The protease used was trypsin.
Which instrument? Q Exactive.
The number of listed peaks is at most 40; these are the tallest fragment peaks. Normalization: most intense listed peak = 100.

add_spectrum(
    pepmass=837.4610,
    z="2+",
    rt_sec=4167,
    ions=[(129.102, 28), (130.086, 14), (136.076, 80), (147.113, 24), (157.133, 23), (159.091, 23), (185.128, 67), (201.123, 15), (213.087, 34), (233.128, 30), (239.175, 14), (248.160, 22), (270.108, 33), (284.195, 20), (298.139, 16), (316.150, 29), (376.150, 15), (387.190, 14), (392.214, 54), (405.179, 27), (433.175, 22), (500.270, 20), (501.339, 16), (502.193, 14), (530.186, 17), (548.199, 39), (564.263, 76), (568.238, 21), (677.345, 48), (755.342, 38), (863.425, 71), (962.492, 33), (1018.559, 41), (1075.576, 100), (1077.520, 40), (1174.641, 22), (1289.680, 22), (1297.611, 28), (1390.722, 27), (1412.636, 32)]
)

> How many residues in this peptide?
The peptide has 16 residues.

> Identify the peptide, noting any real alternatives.
  LAVTDVGPYQEGLLAK 0.99

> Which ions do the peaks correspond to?
1075.58 -> y10 | 136.08 -> Imm-Y | 185.13 -> b2 | 1018.56 -> y9 | 316.15 -> internal VTD | 129.10 -> y1-H2O | 1390.72 -> y13 | 147.11 -> y1 | 157.13 -> a2 | 1289.68 -> y12 | 1174.64 -> y11 | 284.20 -> b3 | 500.27 -> b5 | 501.34 -> y5 | 298.14 -> internal VTD-H2O | 201.12 -> y2-NH3 | 387.19 -> internal AVTD | 130.09 -> y1-NH3
Likely co-fragmented peptide: YPDGYDVWLGDGSTK, 2+, precursor 836.88. Ions: 248.16 -> y2 | 376.15 -> b3 | 392.21 -> y4 | 564.26 -> y6 | 677.35 -> y7 | 863.43 -> y8 | 962.49 -> y9 | 1077.52 -> y10 | 1297.61 -> y12 | 1412.64 -> y13